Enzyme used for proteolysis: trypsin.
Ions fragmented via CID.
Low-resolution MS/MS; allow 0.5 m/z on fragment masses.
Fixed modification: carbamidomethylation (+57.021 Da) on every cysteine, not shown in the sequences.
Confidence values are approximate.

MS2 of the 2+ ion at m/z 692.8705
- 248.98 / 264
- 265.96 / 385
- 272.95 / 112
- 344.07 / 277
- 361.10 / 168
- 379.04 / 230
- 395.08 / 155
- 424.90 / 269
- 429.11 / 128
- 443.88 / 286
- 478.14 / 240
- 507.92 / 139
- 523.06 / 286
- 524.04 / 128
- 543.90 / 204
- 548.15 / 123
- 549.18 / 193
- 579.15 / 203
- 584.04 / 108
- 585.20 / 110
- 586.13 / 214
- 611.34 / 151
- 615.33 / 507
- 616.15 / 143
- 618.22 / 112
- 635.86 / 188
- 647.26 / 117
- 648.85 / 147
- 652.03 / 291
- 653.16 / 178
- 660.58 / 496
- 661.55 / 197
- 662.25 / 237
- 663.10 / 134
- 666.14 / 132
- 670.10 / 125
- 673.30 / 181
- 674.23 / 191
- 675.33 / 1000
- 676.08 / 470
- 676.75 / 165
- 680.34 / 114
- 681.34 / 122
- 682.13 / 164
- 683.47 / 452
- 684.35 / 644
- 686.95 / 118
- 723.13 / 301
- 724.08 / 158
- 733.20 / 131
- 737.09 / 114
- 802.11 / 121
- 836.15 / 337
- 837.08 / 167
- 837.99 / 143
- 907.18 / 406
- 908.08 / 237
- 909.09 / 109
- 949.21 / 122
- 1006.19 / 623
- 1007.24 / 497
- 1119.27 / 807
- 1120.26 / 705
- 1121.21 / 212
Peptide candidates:
1. HQIVALAEQGYR (confidence 99%)
Modified residues: none
Elemental formula: C61H97N19O18
Intensity explained: 47%
Bonds covered: 8 of 11
Order not shown by the fragments: H1-Q2, G10-R12
Labelled peaks: 248.98 is b2-NH3, 265.96 is b2, 361.10 is b3-H2O, 379.04 is b3, 395.08 is y3, 478.14 is b4, 523.06 is y4, 524.04 is y4 13C, 549.18 is b5, 652.03 is y5, 662.25 is b6, 663.10 is b6 13C, 683.47 is prec-H2O^2, 723.13 is y6, 724.08 is y6 13C, 733.20 is b7, 836.15 is y7, 837.08 is y7 13C, 907.18 is y8, 908.08 is y8 13C, 1006.19 is y9, 1007.24 is y9 13C, 1119.27 is y10, 1120.26 is y10 13C